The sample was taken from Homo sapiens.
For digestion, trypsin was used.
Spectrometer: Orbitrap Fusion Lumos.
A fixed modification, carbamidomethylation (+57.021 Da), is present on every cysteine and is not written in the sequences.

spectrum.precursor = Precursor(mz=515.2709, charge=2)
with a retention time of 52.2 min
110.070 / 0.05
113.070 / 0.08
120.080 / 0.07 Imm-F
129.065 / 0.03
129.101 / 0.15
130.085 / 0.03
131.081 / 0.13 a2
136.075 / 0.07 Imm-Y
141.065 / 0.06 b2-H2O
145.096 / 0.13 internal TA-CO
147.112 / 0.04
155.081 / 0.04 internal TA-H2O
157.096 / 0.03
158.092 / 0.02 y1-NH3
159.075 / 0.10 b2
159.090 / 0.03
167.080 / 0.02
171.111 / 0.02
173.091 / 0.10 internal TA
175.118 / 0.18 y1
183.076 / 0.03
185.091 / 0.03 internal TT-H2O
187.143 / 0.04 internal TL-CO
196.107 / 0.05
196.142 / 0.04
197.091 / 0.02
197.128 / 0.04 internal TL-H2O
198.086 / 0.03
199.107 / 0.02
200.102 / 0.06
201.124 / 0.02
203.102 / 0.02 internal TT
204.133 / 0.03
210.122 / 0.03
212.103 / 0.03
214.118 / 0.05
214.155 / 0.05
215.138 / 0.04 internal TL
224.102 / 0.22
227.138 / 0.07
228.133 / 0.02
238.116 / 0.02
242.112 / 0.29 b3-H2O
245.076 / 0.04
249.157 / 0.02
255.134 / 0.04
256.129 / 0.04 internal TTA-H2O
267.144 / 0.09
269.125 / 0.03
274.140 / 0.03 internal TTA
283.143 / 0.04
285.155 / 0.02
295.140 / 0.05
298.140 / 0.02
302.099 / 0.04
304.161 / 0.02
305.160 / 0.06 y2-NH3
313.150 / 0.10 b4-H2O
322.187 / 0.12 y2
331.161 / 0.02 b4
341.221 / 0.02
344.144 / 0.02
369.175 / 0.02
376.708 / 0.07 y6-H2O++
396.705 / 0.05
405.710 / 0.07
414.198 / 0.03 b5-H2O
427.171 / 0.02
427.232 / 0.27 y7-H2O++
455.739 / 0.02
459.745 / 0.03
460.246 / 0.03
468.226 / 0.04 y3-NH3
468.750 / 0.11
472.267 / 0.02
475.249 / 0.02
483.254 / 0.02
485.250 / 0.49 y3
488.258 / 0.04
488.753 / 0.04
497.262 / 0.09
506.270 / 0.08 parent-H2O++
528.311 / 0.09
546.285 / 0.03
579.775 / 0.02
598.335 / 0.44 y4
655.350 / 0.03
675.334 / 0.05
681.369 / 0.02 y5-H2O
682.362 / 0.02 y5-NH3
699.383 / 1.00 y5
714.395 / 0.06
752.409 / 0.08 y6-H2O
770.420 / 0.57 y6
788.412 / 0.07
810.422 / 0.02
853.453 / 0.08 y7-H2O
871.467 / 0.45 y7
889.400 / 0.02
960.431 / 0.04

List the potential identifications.
- GTTATLYFR, 99%

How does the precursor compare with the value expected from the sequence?
We calculate m/z 515.2718, so the error is -1.8 ppm.

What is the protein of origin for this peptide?
Very-long-chain enoyl-CoA reductase (TECR, Q9NZ01), residues 71 to 79.

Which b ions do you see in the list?
b2 and b4.